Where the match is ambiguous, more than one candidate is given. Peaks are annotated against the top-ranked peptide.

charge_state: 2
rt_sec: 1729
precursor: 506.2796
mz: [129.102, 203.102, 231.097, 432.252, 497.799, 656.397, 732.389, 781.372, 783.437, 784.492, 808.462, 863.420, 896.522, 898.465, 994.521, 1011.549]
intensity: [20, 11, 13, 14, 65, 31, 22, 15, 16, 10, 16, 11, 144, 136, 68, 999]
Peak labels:
  732.389 b6-NH3
  808.462 y6-NH3
  863.420 b7-NH3
  896.522 y7
  1011.549 precursor
Shortlist: {"DAHRRIML": 0.60}

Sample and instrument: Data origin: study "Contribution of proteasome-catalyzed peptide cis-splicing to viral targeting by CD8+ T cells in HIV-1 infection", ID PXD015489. The sample was prepared from Homo sapiens. Was there a digestion step? No, the peptides were measured without protease treatment. These spectra were measured on Orbitrap Fusion Lumos.